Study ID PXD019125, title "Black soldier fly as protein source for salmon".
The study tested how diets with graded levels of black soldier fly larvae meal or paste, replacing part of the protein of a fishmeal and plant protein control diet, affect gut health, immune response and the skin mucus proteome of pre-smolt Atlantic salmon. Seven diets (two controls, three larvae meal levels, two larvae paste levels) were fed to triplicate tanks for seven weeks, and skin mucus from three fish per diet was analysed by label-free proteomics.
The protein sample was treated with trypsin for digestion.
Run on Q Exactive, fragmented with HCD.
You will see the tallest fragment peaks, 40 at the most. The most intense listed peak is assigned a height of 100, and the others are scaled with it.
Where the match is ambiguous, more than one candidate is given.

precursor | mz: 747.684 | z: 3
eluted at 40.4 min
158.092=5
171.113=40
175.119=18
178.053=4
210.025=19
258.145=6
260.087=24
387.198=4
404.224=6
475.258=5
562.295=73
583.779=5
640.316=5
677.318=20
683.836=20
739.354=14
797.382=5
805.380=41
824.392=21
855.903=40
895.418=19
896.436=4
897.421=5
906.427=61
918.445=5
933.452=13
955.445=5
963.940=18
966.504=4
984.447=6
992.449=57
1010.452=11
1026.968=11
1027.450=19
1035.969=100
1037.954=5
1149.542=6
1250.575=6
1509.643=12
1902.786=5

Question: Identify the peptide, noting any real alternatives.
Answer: GLSGDTTDQSLRDAFDSATGAR
Match confidence: 99%

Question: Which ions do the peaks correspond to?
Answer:
158.09	y1-NH3
171.11	b2
175.12	y1
258.15	b3
260.09	int(SGD)
387.20	y4-NH3
404.22	y4
475.26	y5
562.30	y6
583.78	y11(2+)
640.32	y12(2+)
677.32	y7
683.84	y13(2+)
739.35	y14-NH3(2+)
805.38	y15(2+)
824.39	y8
855.90	y16(2+)
895.42	y9
897.42	y17-H2O(2+)
906.43	y17(2+)
963.94	y18(2+)
992.45	y19(2+)
1010.45	y10
1026.97	y20-H2O(2+)
1027.45	y20-NH3(2+)
1035.97	y20(2+)